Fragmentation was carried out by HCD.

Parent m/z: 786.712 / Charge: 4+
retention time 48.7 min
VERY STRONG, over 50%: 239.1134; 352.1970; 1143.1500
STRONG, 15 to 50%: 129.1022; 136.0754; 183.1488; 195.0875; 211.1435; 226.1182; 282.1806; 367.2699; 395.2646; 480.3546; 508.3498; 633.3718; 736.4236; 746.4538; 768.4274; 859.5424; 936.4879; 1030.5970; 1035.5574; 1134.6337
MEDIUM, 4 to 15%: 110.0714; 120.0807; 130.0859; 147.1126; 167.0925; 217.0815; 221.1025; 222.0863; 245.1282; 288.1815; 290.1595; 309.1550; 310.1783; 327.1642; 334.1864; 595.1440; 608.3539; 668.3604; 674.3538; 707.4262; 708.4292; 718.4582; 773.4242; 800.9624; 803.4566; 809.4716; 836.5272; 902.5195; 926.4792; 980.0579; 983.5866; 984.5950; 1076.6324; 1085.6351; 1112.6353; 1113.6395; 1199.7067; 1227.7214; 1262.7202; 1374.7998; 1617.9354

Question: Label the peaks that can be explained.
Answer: b2 at 239.1134, b3 at 352.1970, y20++ at 1143.1500, internal-PLA at 282.1806, internal-LPLA at 395.2646, b7 at 746.4538, b6 at 633.3718, internal-LP at 211.1435, internal-PQ at 226.1182, y10 at 1134.6337, internal-LP-CO at 183.1488, y8 at 936.4879, internal-PLALL at 508.3498, y18++ at 1030.5970, b8 at 859.5424, y9 at 1035.5574, imm(Y) at 136.0754, b3-H2O at 334.1864, internal-PQTLLD at 668.3604, internal-PQT at 327.1642, y11 at 1262.7202, internal-PQT-H2O at 309.1550, b2-H2O at 221.1025, y6 at 674.3538, imm(H) at 110.0714, a7 at 718.4582, y7 at 773.4242, y14++ at 809.4716, y21++ at 1199.7067, y14 at 1617.9354, y14-NH3++ at 800.9624, y3++ at 167.0925, y17++ at 980.0579

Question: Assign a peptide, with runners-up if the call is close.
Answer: {"THLPLALLPQTLLDQKVKVVYVARNAKD": 0.99}

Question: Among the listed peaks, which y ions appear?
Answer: y3, y6, y7, y8, y9, y10, y11, y14, y17, y18, y20 and y21.